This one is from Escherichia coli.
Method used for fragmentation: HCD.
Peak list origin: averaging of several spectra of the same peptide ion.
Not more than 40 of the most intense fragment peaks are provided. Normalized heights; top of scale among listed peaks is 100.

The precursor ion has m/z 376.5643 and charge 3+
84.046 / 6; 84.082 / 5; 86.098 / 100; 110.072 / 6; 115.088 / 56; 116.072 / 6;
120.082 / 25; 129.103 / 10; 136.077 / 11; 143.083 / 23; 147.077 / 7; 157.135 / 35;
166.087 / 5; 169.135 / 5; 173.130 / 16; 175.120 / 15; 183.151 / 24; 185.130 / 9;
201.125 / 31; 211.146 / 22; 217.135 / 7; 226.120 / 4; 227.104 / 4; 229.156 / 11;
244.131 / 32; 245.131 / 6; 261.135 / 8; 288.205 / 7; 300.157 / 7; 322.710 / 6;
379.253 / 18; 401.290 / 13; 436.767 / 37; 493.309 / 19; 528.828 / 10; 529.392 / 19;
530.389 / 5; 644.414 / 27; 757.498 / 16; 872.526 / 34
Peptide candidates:
1. AAIDLDKLLR (near certain)
PTMs: none
Chemical formula: C50H90N14O15
Theoretical neutral mass: 1126.6710 Da
Bonds covered: 8 of 9
Residues the ladder does not order: D6-K7
Identified fragments: {"86.10": "immonium L/I", "115.09": "a2", "436.77": "y7++", "157.14": "internal AI-CO", "872.53": "y7", "244.13": "internal DK", "644.41": "y5", "143.08": "b2", "493.31": "y8++", "379.25": "y6++", "757.50": "y6", "175.12": "y1", "401.29": "y3", "528.83": "y9++", "185.13": "internal AI", "300.16": "internal AID", "288.21": "y2", "245.13": "internal DK 13C", "322.71": "y5++", "84.08": "immonium K-NH3"}